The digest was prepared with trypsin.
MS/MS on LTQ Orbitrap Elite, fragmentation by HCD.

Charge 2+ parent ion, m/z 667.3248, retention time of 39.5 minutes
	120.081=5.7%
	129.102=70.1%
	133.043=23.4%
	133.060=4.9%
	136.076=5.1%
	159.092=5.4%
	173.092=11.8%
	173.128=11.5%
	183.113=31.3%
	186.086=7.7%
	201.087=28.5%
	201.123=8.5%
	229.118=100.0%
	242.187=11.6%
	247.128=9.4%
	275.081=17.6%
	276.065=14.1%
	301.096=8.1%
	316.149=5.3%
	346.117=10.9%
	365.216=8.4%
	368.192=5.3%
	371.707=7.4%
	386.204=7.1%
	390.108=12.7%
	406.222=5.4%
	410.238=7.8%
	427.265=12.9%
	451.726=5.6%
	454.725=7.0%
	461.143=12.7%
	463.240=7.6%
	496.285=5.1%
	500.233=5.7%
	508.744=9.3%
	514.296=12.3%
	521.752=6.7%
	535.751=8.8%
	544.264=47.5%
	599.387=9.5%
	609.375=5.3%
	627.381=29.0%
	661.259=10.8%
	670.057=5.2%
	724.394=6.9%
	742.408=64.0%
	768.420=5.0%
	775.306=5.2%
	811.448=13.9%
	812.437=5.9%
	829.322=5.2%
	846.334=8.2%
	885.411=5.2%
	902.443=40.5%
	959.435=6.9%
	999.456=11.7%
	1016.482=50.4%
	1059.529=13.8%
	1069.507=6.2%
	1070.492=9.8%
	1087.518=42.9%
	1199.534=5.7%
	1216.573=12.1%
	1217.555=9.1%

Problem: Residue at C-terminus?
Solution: Valine [V].

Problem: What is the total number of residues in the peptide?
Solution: 12 residues.

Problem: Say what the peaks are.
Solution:
247.128,y2
242.187,b2
427.265,b4
514.296,b5
627.381,b6
742.408,b7
371.707,b7^2+
902.443,b8
451.726,b8^2+
1016.482,b9
508.744,b9^2+
1087.518,b10
544.264,b10^2+
1216.573,b11
229.118,y2-H2O
410.238,b4-NH3
496.285,b5-H2O
609.375,b6-H2O
724.394,b7-H2O
885.411,b8-NH3
999.456,b9-NH3
500.233,b9-NH3^2+
1069.507,b10-H2O
1070.492,b10-NH3
535.751,b10-NH3^2+
1199.534,b11-NH3
599.387,a6
1059.529,a10
173.092,int. AE-CO
173.128,int. SL-CO
183.113,int. SL-H2O
186.086,int. GQ
201.087,int. AE
201.123,int. SL
275.081,int. C[Carbamidomethyl]N
276.065,int. DC[Carbamidomethyl]
316.149,int. SLD
346.117,int. C[Carbamidomethyl]NA
386.204,int. LGQS
390.108,int. DC[Carbamidomethyl]N
461.143,int. DC[Carbamidomethyl]NA
133.043,imm(C(cam))

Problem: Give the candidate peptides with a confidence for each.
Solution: KLGQSLDC[Carbamidomethyl]NAEV 99%

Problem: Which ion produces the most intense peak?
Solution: The signal at m/z 229.118 is annotated y2-H2O: the last 2 residues (EV), charge 1+ after loss of water.

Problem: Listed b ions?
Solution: b2, b4, b5, b6, b7, b8, b9, b10 and b11.

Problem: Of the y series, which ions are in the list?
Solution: y2.